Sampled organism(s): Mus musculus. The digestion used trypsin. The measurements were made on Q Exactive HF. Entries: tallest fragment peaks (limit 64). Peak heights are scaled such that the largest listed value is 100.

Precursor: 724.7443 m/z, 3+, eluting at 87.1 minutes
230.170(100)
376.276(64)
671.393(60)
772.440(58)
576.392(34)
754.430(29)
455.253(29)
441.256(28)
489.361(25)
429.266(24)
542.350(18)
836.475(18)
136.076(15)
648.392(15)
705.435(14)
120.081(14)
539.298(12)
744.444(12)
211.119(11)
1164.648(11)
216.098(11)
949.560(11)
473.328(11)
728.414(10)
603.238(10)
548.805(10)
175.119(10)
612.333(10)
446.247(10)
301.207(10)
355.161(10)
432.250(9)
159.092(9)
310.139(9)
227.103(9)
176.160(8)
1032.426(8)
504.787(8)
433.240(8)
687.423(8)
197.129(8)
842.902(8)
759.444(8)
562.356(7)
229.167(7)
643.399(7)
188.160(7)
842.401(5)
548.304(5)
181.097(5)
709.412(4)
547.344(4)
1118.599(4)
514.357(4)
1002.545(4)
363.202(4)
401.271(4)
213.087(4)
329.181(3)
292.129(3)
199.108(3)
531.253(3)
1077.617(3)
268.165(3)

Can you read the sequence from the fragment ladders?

The precursor at m/z 724.7443 with charge 3+ has a neutral mass of 2171.211 Da.

y ladder, read from the C-terminal end, beginning with water plus a proton (19.018):
y1 376.276: +357.258 = K(+229.16)
y2 489.361: +113.085 = L/I
y3 576.392: +87.031 = S
y4 705.435: +129.043 = E
y5 836.475: +131.040 = M
y6 949.560: +113.085 = L/I
y7 1077.617: +128.057 = Q
y8 1164.648: +87.031 = S
Beyond the last y ion, up to the whole peptide (MH+): 1007.57 = a gap, not read here

b series, read from the N-terminus, starting from a proton (1.007):
b1 301.207: +300.200 = A with the terminal +229.16
b2 429.266: +128.059 = Q
b3 542.350: +113.084 = L/I
b4 671.393: +129.043 = E
b5 772.440: +101.047 = T

From b 772.440, y 1164.648 and the neutral mass: 236.14 = a gap that fits H + V (order open)

What the steps support is (+229.16)-AQLET[236.14 Da]SQLMESLK(+229.16); they leave the rest open. I and L are not distinguished.

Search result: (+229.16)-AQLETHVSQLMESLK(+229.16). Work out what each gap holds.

HV weighs 236.127, for the gap of 236.14.
Its calculated mass is 2171.203 Da, and the precursor gives 2171.211.

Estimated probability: 0.99
Fragment assignments:
mz,ion
216.098,internal SQ
230.170,tag ion
301.207,b1
329.181,internal SQL
376.276,y1
401.271,a2
429.266,b2
446.247,b6-H2O++
455.253,b6++
489.361,y2
504.787,b7++
514.357,a3
539.298,b8-H2O++
542.350,b3
548.304,b8++
576.392,y3
612.333,b9++
643.399,a4
671.393,b4
687.423,y4-H2O
705.435,y4
744.444,a5
754.430,b5-H2O
772.440,b5
836.475,y5
949.560,y6
1077.617,y7
1164.648,y8